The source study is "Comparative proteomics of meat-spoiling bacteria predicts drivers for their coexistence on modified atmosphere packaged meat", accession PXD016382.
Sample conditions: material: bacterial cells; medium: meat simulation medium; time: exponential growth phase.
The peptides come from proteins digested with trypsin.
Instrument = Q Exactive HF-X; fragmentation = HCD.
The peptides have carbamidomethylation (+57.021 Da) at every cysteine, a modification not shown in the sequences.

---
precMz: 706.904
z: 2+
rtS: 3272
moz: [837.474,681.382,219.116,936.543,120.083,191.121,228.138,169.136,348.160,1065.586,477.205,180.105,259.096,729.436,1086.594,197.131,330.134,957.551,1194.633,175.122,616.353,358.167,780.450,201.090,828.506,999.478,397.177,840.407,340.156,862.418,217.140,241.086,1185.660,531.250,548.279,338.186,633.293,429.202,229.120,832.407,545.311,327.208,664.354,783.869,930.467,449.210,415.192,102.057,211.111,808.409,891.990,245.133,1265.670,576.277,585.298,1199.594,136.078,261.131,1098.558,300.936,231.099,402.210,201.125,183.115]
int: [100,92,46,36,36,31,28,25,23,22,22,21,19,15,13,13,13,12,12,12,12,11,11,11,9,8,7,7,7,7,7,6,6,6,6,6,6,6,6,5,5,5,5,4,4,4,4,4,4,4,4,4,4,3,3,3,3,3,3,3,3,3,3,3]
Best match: LNVEEVIALQER [99%]
PTMs: none
Calculated monoisotopic mass: 1411.7671 Da
Peak identities: y1 = 175.12; y4 = 545.31; y5 = 616.35; y6 = 729.44; y7 = 828.51; y8 = 957.55; y9 = 1086.59; y10 = 1185.66; b2 = 228.14; b3 = 327.21; b5 = 585.30; b2-NH3 = 211.11; immonium E = 102.06
Further peaks fit a co-eluting peptide: FAEEVGVPFVYR (2+, m/z 706.87): b2 = 219.12; y2 = 338.19; b3 = 348.16; b4 = 477.21; b5 = 576.28; b6 = 633.29; y5 = 681.38; y6 = 780.45; y7 = 837.47; y8 = 936.54; y9 = 1065.59; y10 = 1194.63; y11 = 1265.67